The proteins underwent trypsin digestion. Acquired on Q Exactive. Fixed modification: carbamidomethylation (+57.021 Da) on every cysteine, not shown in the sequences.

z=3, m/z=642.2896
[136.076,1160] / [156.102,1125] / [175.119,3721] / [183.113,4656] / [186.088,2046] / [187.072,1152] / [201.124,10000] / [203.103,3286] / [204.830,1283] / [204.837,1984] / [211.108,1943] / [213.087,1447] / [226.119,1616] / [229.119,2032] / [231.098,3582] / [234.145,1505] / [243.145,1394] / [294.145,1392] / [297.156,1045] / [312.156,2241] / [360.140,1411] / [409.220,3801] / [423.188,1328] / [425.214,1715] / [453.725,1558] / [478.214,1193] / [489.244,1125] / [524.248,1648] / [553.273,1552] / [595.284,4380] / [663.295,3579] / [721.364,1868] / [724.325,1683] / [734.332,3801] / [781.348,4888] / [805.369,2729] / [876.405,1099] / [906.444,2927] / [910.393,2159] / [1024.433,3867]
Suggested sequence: EVTEEANKNEGEADSFR, almost certain
Mods: none
Theoretical neutral mass: 1923.8446 Da
Precursor error: +1.2 ppm
Bonds covered: 9 of 16
Measured neutral mass: 1923.847 Da
Fragment annotation: y1 175.12; int(AN) 186.09; int(EG) 187.07; a2 201.12; int(TE-CO) 203.10; b2-H2O 211.11; int(TE-H2O) 213.09; b2 229.12; int(TE) 231.10; int(NK) 243.15; b3-H2O 312.16; int(TEE) 360.14; y3 409.22; y4 524.25; y5 595.28; y6 724.33; y7 781.35; y8 910.39; y9 1024.43